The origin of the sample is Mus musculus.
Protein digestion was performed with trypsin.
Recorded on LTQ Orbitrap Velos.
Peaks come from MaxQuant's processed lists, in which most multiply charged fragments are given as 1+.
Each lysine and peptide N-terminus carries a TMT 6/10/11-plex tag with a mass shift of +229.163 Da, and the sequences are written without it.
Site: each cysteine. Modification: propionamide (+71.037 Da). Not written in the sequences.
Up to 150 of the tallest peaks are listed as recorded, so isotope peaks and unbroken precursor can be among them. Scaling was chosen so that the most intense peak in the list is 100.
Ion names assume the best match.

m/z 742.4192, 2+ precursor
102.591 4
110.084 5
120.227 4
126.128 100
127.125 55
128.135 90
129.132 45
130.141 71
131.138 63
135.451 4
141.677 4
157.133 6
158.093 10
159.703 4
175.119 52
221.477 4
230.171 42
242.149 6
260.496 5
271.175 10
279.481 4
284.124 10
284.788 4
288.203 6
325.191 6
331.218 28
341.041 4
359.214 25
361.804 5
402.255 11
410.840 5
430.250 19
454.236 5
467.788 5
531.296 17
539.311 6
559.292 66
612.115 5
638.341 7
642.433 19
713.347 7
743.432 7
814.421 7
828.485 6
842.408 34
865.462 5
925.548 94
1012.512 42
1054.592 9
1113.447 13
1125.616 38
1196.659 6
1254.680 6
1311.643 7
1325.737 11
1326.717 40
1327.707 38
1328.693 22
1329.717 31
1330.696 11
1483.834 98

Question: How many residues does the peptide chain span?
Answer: 12 residues in total.

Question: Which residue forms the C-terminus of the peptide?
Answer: Arginine, R.

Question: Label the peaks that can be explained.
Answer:
| m/z | ion |
|---|---|
| 175.119 | y1 |
| 288.203 | y2 |
| 642.433 | y6 |
| 828.485 | y8 |
| 925.548 | y9 |
| 1054.592 | y10 |
| 359.214 | b1 |
| 430.250 | b2 |
| 559.292 | b3 |
| 842.408 | b6 |
| 1012.512 | b8 |
| 1125.616 | b9 |
| 158.093 | y1-17 |
| 271.175 | y2-17 |
| 638.341 | b4-18 |
| 331.218 | a1 |
| 402.255 | a2 |
| 531.296 | a3 |
| 814.421 | a6 |
| 1483.834 | parent |
| 242.149 | int. GIA |
| 284.124 | int. EPG |
| 230.171 | tag ion |
| 126.128 | reporter ion |
| 127.125 | reporter ion |
| 128.135 | reporter ion |
| 129.132 | reporter ion |
| 130.141 | reporter ion |
| 131.138 | reporter ion |

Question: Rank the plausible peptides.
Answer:
1. EAEPGELGIALR [0.99]

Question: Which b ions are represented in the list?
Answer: b1, b2, b3, b6, b8 and b9.

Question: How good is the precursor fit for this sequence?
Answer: m/z calculated: 742.4195. Resulting error: -0.4 ppm.